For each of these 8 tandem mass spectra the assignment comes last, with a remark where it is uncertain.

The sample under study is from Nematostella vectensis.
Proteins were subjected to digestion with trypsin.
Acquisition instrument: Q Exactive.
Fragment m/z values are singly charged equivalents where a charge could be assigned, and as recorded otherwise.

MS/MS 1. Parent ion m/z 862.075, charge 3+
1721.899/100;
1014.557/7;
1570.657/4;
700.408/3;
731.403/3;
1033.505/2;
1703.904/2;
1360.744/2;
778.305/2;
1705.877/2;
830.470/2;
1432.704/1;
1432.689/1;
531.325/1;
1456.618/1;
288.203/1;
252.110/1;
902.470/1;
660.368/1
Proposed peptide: NHC[Carbamidomethyl]GTHAPGWLN[Ammonia-loss]GANPSVAEGIVSR, 0.25; NHC[Carbamidomethyl]GTHAPGWLNGAN[Ammonia-loss]PSVAEGIVSR, 0.10
Fragment assignments for the first candidate:
  531.325 y5
  660.368 y6
  731.403 y7
  830.470 y8
  1014.557 y10
  252.110 b2
  778.305 b7
  1456.618 b14
  1570.657 b15

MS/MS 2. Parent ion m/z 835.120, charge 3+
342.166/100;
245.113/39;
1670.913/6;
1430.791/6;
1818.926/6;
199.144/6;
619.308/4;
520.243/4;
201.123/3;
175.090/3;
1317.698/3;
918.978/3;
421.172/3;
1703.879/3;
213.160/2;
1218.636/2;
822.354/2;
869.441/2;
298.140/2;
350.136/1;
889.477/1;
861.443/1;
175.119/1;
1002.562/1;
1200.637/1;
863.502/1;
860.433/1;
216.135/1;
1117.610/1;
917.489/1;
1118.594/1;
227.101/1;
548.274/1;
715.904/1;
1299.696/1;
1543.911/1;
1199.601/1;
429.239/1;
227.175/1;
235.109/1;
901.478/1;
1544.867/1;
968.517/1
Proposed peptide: VVFSDAPVSNGVVHVIDTVLIPPE, 0.90
Backbone bonds with an ion: 7 of 23
Source protein: FAS1 domain-containing protein (NEMVEDRAFT_v1g957, A7SGF8)
Position in protein: 261-284
Termini: one end was not made by the enzyme
Fragment assignments:
  245.113 y2
  342.166 y3
  199.144 b2
  548.274 b5
  619.308 b6
  918.978 b18++
  968.517 b19++
  227.101 y2-H2O
  1670.913 y16-H2O
  1818.926 b18-H2O
  201.123 internal-TV
  213.160 internal-VI
  227.175 internal-LI
  235.109 internal-FS
  350.136 internal-FSD
  421.172 internal-FSDA

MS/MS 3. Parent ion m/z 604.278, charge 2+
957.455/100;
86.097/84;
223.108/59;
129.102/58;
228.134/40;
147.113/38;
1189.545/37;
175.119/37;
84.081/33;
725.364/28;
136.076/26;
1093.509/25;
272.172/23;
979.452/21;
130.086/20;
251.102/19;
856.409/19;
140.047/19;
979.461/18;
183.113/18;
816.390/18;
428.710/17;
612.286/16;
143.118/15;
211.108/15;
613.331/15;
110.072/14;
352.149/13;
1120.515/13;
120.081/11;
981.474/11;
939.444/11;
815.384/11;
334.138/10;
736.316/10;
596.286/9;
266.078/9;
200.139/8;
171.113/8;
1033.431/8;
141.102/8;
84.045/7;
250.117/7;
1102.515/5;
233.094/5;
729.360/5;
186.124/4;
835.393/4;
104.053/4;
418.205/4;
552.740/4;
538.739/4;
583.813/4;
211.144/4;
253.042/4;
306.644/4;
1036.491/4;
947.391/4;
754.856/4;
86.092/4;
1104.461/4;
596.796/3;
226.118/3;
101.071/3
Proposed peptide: SYTMLH[Carbamidomethyl]GADR, 0.70
Fragment assignments:
  175.119 y1
  418.205 y4
  612.286 y5
  306.644 y5++
  725.364 y6
  856.409 y7
  428.710 y7++
  957.455 y8
  1120.515 y9
  251.102 b2
  352.149 b3
  596.286 b5
  1033.431 b9
  939.444 y8-H2O
  1102.515 y9-H2O
  233.094 b2-H2O
  334.138 b3-H2O
  223.108 a2
  86.097 imm(L/I)
  104.053 imm(M)
  110.072 imm(H)
  136.076 imm(Y)

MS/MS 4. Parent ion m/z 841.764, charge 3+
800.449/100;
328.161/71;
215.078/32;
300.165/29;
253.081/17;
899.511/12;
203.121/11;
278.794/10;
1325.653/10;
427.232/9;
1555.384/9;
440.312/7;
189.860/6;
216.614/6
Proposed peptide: [Carbamyl]-GNIVQTFPAVEYDFVPNDLTIK, 0.40
Fragment assignments:
  800.449 y7
  899.511 y8
  215.078 b2
  328.161 b3
  427.232 b4
  300.165 a3

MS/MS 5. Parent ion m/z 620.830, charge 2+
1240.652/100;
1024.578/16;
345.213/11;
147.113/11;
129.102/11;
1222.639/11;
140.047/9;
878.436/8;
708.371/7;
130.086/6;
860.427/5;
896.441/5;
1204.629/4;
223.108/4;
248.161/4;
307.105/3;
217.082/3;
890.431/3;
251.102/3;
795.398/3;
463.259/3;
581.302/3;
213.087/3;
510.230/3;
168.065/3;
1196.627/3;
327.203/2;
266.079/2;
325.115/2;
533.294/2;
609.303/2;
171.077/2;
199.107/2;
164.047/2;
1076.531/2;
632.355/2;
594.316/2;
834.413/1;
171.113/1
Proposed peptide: SEVH[Carbamidomethyl]VVSTPTK, 0.90
Backbone bonds with an ion: 9 of 10
Source protein: Vitellogenin (NEMVEDRAFT_v1g205229, A7S177)
Position in protein: 1104-1114
Fragment assignments:
  147.113 y1
  248.161 y2
  345.213 y3
  533.294 y5
  632.355 y6
  463.259 y8++
  1024.578 y9
  217.082 b2
  510.230 b4
  609.303 b5
  708.371 b6
  795.398 b7
  896.441 b8
  129.102 y1-H2O
  130.086 y1-NH3
  327.203 y3-H2O
  878.436 b8-H2O
  1076.531 b10-H2O
  581.302 a5
  1240.652 parent

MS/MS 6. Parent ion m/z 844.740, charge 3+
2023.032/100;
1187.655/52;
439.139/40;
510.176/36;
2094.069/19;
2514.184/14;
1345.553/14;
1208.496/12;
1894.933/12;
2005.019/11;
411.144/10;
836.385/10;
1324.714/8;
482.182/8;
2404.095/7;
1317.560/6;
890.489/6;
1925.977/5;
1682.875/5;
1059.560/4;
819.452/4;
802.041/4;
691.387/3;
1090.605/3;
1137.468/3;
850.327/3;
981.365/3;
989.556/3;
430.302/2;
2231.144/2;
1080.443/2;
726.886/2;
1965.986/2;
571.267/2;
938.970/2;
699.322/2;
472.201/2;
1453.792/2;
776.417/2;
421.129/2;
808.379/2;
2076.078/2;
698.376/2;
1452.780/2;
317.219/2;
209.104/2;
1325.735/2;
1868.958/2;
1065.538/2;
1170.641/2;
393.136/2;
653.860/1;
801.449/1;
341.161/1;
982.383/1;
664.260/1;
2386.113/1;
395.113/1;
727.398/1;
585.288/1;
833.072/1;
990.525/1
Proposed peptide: C[Pyro-carbamidomethyl]GTHAPGWMVGAHPTVAQGMVTRK, 0.70
Fragment assignments:
  691.387 y6
  819.452 y7
  890.489 y8
  989.556 y9
  1090.605 y10
  1187.655 y11
  1324.714 y12
  698.376 y13++
  1452.780 y14
  726.886 y14++
  776.417 y15++
  1682.875 y16
  1868.958 y17
  1925.977 y18
  2023.032 y19
  2094.069 y20
  2231.144 y21
  439.139 b4
  510.176 b5
  664.260 b7
  850.327 b8
  981.365 b9
  1080.443 b10
  1137.468 b11
  1208.496 b12
  1345.553 b13
  2386.113 b23
  801.449 y7-H2O
  1170.641 y11-NH3
  653.860 y12-H2O++
  2005.019 y19-H2O
  2076.078 y20-H2O
  421.129 b4-H2O
  482.182 b9-H2O++
  411.144 a4
  1317.560 a13
  209.104 internal-HA
  341.161 internal-PGW
  472.201 internal-PGWM
  571.267 internal-PGWMV
  1453.792 y14 iso1

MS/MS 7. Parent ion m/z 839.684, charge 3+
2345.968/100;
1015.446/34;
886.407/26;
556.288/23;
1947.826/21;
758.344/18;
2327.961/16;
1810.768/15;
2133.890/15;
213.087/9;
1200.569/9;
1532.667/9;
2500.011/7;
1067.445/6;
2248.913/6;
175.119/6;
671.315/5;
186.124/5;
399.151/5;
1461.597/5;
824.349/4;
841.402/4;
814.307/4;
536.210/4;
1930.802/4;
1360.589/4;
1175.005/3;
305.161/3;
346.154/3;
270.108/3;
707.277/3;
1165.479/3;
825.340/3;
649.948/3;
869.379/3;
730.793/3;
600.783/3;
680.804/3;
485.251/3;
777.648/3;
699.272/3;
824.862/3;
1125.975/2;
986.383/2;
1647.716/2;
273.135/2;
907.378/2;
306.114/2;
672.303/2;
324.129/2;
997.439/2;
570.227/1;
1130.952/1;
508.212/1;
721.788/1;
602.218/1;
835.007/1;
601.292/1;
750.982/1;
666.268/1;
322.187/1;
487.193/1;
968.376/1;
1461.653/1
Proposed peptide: GNPDGEHYDATC[Carbamidomethyl]GKEQSN[Deamidated]AYFR, 0.99
Backbone bonds with an ion: 18 of 21
Source protein: Uncharacterized protein (NEMVEDRAFT_v1g243058, A7S5T2)
Position in protein: 160-181
Fragment assignments:
  175.119 y1
  322.187 y2
  485.251 y3
  556.288 y4
  671.315 y5
  758.344 y6
  886.407 y7
  1015.446 y8
  1200.569 y10
  600.783 y10++
  1360.589 y11
  680.804 y11++
  1461.653 y12
  1532.667 y13
  1647.716 y14
  824.349 y14++
  1810.768 y15
  1947.826 y16
  2133.890 y18
  1067.445 y18++
  2248.913 y19
  2345.968 y20
  707.277 b7
  305.161 y2-NH3
  869.379 y7-NH3
  997.439 y8-H2O
  1930.802 y16-NH3
  2327.961 y20-H2O
  570.227 b11-H2O++
  186.124 internal-GK
  213.087 internal-PD
  270.108 internal-PDG
  324.129 internal-GEH
  346.154 internal-C[Carbamidomethyl]GK
  399.151 internal-PDGE
  487.193 internal-GEHY
  536.210 internal-PDGEH
  699.272 internal-PDGEHY

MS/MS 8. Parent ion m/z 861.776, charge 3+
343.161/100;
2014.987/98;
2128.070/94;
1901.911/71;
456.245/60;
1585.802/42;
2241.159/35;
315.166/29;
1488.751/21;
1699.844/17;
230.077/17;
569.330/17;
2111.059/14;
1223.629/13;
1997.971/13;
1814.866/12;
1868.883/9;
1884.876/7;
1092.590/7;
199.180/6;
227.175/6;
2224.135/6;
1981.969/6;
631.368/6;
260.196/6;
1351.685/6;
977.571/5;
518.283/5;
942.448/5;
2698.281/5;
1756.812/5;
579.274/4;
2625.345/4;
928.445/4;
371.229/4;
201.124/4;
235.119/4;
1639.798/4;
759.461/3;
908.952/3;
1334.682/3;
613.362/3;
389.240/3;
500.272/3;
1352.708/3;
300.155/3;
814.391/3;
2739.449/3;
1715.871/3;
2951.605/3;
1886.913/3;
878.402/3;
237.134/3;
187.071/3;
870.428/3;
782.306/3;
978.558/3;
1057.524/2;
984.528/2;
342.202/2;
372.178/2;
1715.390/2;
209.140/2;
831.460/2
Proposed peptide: [Carbamyl]-ADLLIISDNPHQMDAFKLEEIK, 0.85
Backbone bonds with an ion: 18 of 21
Fragment assignments:
  260.196 y2
  389.240 y3
  518.283 y4
  631.368 y5
  759.461 y6
  977.571 y8
  1092.590 y9
  1223.629 y10
  1351.685 y11
  1488.751 y12
  1585.802 y13
  1699.844 y14
  1814.866 y15
  1901.911 y16
  2014.987 y17
  2128.070 y18
  2241.159 y19
  230.077 b2
  343.161 b3
  456.245 b4
  569.330 b5
  371.229 y3-H2O
  500.272 y4-H2O
  1884.876 y16-NH3
  942.448 y16-H2O++
  1997.971 y17-NH3
  2111.059 y18-NH3
  2224.135 y19-NH3
  315.166 a3
  187.071 internal-DA
  199.180 internal-LL-CO
  201.124 internal-IS
  227.175 internal-LL
  235.119 internal-PH
  342.202 internal-DLL
  372.178 internal-LEE